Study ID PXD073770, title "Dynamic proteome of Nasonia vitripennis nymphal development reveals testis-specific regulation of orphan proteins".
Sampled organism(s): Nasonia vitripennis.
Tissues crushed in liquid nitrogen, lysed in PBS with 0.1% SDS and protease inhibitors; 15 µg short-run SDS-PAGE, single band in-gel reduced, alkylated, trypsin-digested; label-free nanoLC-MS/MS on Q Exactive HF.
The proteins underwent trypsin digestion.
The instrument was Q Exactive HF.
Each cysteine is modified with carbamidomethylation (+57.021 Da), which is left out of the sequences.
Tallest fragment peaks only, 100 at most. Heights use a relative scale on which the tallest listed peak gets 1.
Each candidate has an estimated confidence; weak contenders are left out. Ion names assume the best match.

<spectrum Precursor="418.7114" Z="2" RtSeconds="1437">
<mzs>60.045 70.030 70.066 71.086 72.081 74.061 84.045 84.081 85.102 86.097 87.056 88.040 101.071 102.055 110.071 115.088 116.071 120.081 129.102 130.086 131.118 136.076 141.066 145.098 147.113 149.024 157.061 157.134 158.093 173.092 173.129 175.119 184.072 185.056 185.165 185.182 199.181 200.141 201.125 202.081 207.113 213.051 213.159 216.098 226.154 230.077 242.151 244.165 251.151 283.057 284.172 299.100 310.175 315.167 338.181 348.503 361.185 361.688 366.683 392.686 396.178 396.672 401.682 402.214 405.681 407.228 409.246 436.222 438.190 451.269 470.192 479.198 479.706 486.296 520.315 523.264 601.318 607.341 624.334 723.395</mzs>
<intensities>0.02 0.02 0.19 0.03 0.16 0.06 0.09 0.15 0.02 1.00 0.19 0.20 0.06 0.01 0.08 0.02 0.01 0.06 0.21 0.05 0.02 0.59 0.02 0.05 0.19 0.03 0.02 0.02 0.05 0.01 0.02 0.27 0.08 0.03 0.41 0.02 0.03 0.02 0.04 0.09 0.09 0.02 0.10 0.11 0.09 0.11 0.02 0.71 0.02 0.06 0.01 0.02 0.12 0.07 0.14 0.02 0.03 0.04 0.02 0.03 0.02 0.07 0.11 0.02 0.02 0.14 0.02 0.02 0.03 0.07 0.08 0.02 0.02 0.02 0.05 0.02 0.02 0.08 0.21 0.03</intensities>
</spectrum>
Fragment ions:
y1 +K: 147.11
y2 +P: 244.17
y3 +Y: 407.23
y4 +L: 520.32
y5 +S: 607.34
y6++ +D: 361.69
b2 +ND: 230.08
y1-H2O: 129.10
y1-NH3: 130.09
y2-H2O: 226.15
b2-NH3: 213.05
b3-H2O: 299.10
a1: 87.06
a2: 202.08
int. SL-CO: 173.13
int. SL: 201.13
imm S: 60.05
imm P: 70.07
imm K-NH3: 84.08
imm L/I: 86.10
imm D: 88.04
imm Y: 136.08
Possible sequences:
- NDSLYPK [99%]
Monoisotopic mass: 835.4076 Da | Precursor mass error: +0.8 ppm | Backbone bonds with an ion: 6 of 6 | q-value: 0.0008